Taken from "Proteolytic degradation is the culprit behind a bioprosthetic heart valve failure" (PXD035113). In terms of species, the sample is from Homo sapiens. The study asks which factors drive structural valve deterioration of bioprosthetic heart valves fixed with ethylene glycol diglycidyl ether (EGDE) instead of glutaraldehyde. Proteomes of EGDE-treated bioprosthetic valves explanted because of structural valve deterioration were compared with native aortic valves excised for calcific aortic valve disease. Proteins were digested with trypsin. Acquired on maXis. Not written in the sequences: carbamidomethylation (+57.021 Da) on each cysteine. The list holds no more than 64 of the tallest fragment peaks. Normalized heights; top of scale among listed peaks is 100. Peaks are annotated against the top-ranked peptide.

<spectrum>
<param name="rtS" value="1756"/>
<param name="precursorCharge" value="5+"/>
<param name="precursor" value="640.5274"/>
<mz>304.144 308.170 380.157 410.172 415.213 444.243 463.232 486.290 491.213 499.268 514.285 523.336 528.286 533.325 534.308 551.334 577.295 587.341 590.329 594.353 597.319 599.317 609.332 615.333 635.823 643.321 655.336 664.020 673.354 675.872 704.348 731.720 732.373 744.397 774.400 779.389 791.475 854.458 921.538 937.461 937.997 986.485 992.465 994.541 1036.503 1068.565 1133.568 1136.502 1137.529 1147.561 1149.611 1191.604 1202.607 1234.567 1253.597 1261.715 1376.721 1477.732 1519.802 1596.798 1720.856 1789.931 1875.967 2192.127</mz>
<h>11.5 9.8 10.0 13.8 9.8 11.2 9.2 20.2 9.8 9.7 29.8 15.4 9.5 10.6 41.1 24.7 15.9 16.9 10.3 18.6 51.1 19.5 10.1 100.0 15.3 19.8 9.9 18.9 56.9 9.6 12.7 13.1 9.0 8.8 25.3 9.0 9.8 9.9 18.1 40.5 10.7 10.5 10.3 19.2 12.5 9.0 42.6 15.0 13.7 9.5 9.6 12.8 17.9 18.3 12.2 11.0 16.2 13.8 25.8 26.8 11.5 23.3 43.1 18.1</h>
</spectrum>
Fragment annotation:
673.354  y6+
774.400  y7+ +T
937.461  y8+ +Y
1133.568  y10+ +PV
1376.721  y12+ +DK
1477.732  y13+ +T
937.997  y16++ +FIH
994.541  y17++ +L
2192.127  y19+ +GF
304.144  b2+ +RM(ox)
514.285  b4+ +PI
615.333  b5+ +T
308.170  b5++
444.243  y4-NH3+
655.336  y6-H2O+
1596.798  y14-H2O+
1202.607  y21-NH3++
551.334  b5-CH4SO+
597.319  b5-H2O+
1147.561  b10-CH4SO+
486.290  a4+
499.268  internal FIHT
Proposed sequence: RM(ox)PITYDNGFLFIHTDKPVYTPDQSVK
Posterior probability: 90%
Modifications: oxidation on M2; Elemental formula: C146H220N36O43S; Theoretical neutral mass: 3197.5856 Da; Precursor error: +4.7 ppm; Backbone bonds with an ion: 12 of 26; Protein match: Complement C5 (C5, P01031); Taxon: Homo sapiens; Observed mass: 3197.601 Da; Residues the ladder does not order: R1-M2, P3-I4, Y6-N8, G9-F10, F12-H14, D16-K17, P18-V19, P22-K27